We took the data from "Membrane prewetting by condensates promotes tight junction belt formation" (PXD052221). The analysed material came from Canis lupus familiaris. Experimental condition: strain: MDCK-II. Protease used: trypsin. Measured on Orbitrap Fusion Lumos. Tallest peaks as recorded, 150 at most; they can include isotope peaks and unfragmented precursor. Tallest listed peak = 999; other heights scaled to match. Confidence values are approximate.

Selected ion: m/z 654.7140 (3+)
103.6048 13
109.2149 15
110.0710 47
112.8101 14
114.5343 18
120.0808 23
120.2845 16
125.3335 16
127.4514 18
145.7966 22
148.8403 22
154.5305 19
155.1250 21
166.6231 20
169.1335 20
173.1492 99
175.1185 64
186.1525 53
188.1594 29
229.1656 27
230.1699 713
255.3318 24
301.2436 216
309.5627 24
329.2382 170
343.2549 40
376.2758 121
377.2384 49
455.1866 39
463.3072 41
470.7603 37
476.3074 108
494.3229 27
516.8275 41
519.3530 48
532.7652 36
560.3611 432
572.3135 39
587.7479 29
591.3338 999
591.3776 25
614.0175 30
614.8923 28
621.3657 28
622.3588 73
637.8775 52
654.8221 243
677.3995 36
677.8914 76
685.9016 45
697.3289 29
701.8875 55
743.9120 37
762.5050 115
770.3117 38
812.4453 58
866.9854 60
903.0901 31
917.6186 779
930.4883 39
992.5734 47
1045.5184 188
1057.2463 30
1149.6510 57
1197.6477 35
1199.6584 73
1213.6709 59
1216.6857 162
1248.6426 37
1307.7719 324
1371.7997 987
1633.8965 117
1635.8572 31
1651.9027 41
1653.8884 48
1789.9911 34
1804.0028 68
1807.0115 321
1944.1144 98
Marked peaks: y1+ +K(tmt) 376.2758; y2+ +S 463.3072; y3+ +P 560.3611; y4+ +K(tmt) 917.6186; y5++ +D 516.8275; y7++ +QN 637.8775; y8+ +P 1371.7997; y9++ +D 743.9120; y10+ +F 1633.8965; b1+ +(tmt)-V 329.2382; b2+ +F 476.3074; b3+ +D 591.3338; b6+ +PQN 930.4883; b7+ +D 1045.5184; b8++ +K(tmt) 701.8875; y8-H2O++ 677.3995; y8-NH3++ 677.8914; a1+ 301.2436; internal DPQN 455.1866; internal PQNDK(tmt) 812.4453; immonium F 120.0808; cleaved tag 230.1699
Candidate: (tmt)-VFDPQNDK(tmt)PSK(tmt) - 0.99
Modifications: a TMT 6/10/11-plex tag on the N-terminus, a TMT 6/10/11-plex tag on K8 and a TMT 6/10/11-plex tag on K11
Chemical formula: C80[13C]12H147N18[15N]3O25
Calculated monoisotopic mass: 1961.1191 Da
Mass error: +0.6 ppm
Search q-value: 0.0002
Observed mass: 1961.120 Da